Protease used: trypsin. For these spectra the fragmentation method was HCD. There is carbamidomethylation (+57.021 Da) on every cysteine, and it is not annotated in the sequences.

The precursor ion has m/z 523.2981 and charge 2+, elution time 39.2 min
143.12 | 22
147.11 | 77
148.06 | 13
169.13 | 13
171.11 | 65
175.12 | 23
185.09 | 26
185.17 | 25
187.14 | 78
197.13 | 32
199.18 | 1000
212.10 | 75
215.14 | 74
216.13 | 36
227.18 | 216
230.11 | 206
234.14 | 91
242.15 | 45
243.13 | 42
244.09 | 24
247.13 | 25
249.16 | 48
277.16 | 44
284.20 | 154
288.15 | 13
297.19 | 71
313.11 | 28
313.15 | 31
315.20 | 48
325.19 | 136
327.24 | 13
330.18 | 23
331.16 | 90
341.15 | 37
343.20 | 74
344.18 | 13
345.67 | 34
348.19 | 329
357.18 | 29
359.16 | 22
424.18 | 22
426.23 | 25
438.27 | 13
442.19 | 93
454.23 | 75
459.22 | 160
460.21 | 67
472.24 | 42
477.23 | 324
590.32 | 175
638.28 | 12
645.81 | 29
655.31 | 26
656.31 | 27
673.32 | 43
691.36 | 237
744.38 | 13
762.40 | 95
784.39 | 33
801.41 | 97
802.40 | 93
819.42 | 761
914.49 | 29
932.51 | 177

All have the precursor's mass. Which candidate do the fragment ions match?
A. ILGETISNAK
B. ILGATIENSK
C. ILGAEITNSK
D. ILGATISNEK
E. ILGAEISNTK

B, ILGATIENSK. Matched b and y ions per candidate: 6 for A, 11 for B, 9 for C, 9 for D and 7 for E.

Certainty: high
Labelled peaks: 147.11: y1, 234.14: y2, 348.19: y3, 477.23: y4, 590.32: y5, 691.36: y6, 762.40: y7, 819.42: y8, 932.51: y9, 227.18: b2, 284.20: b3, 216.13: y2-H2O, 330.18: y3-H2O, 331.16: y3-NH3, 459.22: y4-H2O, 460.21: y4-NH3, 801.41: y8-H2O, 802.40: y8-NH3, 914.49: y9-H2O, 438.27: b5-H2O, 199.18: a2, 143.12: internal LG-CO, 171.11: internal LG, 187.14: internal TI-CO, 197.13: internal TI-H2O, 212.10: internal GAT-H2O, 215.14: internal TI, 230.11: internal GAT, 242.15: internal LGA, 243.13: internal IE, 244.09: internal EN, 343.20: internal LGAT, 344.18: internal TIE, 357.18: internal IEN